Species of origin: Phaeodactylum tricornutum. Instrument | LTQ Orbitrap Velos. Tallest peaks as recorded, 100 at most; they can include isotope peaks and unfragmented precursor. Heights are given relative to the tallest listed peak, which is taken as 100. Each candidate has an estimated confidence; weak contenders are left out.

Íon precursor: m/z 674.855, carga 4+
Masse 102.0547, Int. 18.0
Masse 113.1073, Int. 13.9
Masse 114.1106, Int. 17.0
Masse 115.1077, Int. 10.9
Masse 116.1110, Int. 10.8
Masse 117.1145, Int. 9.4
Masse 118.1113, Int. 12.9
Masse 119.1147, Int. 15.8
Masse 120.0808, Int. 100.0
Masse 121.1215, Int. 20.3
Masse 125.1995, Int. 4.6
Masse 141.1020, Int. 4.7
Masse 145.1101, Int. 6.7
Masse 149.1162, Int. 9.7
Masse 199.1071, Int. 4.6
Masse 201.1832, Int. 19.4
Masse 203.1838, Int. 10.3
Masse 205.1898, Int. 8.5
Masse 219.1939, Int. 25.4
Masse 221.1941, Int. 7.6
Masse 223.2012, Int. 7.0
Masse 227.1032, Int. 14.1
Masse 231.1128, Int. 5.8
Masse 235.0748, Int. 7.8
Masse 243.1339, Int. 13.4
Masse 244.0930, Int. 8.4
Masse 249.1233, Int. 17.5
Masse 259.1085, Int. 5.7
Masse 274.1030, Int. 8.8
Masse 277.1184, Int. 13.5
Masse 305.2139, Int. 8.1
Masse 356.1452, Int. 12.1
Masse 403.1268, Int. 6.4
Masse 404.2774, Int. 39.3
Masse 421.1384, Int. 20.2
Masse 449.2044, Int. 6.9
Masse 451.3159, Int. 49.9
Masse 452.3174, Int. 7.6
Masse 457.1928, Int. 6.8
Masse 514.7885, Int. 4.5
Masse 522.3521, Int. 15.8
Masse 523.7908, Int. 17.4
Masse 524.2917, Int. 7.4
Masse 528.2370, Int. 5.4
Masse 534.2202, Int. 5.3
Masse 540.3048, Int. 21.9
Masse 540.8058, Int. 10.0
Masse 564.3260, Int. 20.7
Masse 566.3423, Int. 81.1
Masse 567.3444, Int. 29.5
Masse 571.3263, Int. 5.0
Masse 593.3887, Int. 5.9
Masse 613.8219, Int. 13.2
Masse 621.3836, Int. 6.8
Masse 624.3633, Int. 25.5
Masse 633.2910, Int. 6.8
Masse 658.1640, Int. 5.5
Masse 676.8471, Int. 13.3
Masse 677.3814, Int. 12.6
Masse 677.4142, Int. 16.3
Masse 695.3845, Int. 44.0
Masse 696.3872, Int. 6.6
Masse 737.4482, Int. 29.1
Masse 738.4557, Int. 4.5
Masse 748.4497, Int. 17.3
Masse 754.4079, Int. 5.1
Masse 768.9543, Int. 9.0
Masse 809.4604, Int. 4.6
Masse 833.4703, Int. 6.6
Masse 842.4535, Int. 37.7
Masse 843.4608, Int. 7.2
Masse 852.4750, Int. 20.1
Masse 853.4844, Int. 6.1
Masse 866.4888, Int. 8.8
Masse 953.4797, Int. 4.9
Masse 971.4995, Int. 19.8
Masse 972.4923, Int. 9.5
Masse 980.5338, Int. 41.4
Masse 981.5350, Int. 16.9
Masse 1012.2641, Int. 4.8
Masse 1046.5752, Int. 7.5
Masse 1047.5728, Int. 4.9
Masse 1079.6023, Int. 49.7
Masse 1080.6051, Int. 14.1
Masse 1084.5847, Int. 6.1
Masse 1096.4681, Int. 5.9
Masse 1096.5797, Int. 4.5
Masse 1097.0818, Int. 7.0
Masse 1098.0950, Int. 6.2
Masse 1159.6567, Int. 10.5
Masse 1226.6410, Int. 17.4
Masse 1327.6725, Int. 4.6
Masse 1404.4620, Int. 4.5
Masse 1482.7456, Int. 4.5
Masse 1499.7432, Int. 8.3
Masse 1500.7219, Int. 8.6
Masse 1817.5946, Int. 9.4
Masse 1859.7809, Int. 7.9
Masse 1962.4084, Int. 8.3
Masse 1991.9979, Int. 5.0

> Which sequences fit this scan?
(+304.21)-VYGLDQVM(+15.99)SGELLEFEDK(+304.21) 99%

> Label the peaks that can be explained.
102.0547 imm(E) | 113.1073 tag reporter | 114.1106 tag reporter | 115.1077 tag reporter | 116.1110 tag reporter | 117.1145 tag reporter | 118.1113 tag reporter | 119.1147 tag reporter | 121.1215 tag reporter | 235.0748 int. M(+15.99)S | 243.1339 int. EL | 244.0930 int. DQ | 249.1233 int. EF-CO | 259.1085 int. EF-H2O | 274.1030 int. SGE | 277.1184 int. EF | 305.2139 tag ion | 404.2774 b1 | 421.1384 int. M(+15.99)SGE | 449.2044 int. YGLD | 451.3159 y1 | 452.3174 y1 isotope | 566.3423 y2 | 567.3444 y2 isotope | 624.3633 b3 | 677.3814 y3-H2O | 695.3845 y3 | 696.3872 y3 isotope | 737.4482 b4 | 738.4557 b4 isotope | 842.4535 y4 | 843.4608 y4 isotope | 852.4750 b5 | 853.4844 b5 isotope | 953.4797 y5-H2O | 971.4995 y5 | 972.4923 y5 isotope | 980.5338 b6 | 981.5350 b6 isotope | 1079.6023 b7 | 1080.6051 b7 isotope | 1084.5847 y6 | 1226.6410 b8 | 1499.7432 b11 | 1500.7219 b11 isotope